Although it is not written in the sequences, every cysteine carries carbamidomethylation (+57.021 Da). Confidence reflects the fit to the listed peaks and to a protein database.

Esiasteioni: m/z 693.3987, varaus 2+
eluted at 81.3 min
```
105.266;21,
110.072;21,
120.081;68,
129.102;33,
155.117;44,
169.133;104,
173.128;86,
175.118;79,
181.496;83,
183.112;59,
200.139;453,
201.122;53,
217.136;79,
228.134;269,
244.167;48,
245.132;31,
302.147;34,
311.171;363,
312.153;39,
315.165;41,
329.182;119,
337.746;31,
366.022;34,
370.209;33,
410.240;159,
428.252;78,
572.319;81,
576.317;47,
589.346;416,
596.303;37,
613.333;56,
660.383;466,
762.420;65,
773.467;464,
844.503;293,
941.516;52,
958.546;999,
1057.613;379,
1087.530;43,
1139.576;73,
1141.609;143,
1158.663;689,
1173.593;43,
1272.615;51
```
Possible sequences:
- NITVNAIAPGFIR [secure, 99%]
Modifications: none; Elemental formula: C63H104N18O17; Calculated mass: 1384.7827 Da; Mass error: +0.1 ppm; Matched intensity: 86%; Bonds covered: 8 of 12
Matched peaks:
m/z 958.546: y9
m/z 1158.663: y11
m/z 660.383: y6
m/z 773.467: y7
m/z 200.139: a2
m/z 589.346: y5
m/z 1057.613: y10
m/z 311.171: b3-H2O
m/z 844.503: y8
m/z 228.134: b2
m/z 410.240: b4-H2O
m/z 329.182: b3
m/z 173.128: TV-CO internal
m/z 572.319: y5-NH3
m/z 175.118: y1
m/z 428.252: b4
m/z 120.081: F immonium
m/z 183.112: TV-H2O internal
m/z 613.333: b6
m/z 201.122: TV internal
m/z 941.516: y9-NH3
m/z 315.165: TVN internal
m/z 312.153: b3-NH3
m/z 596.303: b6-NH3
m/z 302.147: PGF internal
m/z 370.209: NAIA internal

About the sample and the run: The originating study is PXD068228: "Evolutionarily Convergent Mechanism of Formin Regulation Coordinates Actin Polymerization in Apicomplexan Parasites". Sample from Toxoplasma gondii ME49. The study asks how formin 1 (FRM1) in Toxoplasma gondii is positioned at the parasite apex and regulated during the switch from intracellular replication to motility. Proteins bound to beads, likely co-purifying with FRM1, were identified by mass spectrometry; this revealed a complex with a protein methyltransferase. Experimental condition: strain: ME49; extract: in-gel tryptic digest. Digested with trypsin. Tandem mass spectra were obtained on Orbitrap Eclipse.